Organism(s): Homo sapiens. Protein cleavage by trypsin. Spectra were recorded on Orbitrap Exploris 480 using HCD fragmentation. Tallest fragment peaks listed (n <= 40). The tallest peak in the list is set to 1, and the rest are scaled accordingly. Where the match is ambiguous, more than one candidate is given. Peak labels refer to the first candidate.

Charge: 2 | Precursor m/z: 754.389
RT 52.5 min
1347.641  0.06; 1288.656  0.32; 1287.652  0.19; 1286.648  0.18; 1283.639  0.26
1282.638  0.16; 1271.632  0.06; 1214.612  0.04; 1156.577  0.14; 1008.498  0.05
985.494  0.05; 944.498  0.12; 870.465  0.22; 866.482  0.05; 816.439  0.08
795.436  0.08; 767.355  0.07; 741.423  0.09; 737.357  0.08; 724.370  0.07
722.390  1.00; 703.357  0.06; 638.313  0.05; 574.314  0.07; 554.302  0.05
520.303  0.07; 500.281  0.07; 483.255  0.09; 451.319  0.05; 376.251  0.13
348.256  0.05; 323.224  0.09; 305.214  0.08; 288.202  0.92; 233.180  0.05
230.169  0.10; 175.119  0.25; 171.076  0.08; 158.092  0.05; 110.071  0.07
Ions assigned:
- 158.092: y1-NH3
- 175.119: y1
- 288.202: y2
- 305.214: cleaved tag
- 348.256: a1
- 376.251: b1
- 483.255: y4-NH3
- 500.281: y4
- 574.314: b3-CH4SO
- 638.313: b3
- 703.357: b4-CH4SO
- 722.390: precursor-CH4SO++
- 741.423: y6
- 767.355: b4
- 816.439: b5-CH4SO
- 870.465: y7
- 944.498: b6-CH4SO
- 985.494: y8
- 1008.498: b6
- 1156.577: b8-CH4SO
Sequences that fit: {"(+304.21)-AM(+15.99)DEIQPDLR": 0.99}
Calculated monoisotopic mass: 1506.7673 Da | Explained intensity: 63% | Bond coverage: 7 of 9 | Protein: Vacuolar protein sorting-associated protein 28 homolog (VPS28, Q9UK41) | Residues: 149-158 | Measured neutral mass: 1506.763 Da | Order not shown by the fragments: I5-Q6, P7-D8